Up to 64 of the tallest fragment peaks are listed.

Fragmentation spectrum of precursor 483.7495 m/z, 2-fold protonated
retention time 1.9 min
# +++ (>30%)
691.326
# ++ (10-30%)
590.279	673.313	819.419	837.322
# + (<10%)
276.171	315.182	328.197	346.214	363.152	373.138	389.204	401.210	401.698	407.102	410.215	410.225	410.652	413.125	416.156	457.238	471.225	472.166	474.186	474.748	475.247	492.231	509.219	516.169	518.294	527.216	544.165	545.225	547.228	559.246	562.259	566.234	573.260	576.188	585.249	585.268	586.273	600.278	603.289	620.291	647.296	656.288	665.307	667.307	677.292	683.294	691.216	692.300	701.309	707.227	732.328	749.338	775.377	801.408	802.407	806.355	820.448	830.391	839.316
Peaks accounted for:
346.21  y3
475.25  y4
590.28  y5
691.33  y6
819.42  y7
410.22  y7^2
276.17  b2
749.34  b6
328.20  y3-H2O
457.24  y4-H2O
573.26  y5-NH3
673.31  y6-H2O
801.41  y7-H2O
802.41  y7-NH3
401.21  y7-H2O^2
732.33  b6-NH3
474.75  prec-H2O^2
373.14  int(DEQ)
474.19  int(TDEQ)
Proposed peptide: FKTDEQAK
Probability correct: 99%
PTMs: none; Calculated monoisotopic mass: 965.4818 Da; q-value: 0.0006; Order not fixed by the main ion series: A7-K8

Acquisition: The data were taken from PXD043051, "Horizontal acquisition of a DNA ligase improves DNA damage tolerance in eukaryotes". The sample under study is from Adineta vaga. Sample details: material: whole animal soluble protein extract. Protein digestion was performed with trypsin. Acquisition instrument: timsTOF Pro.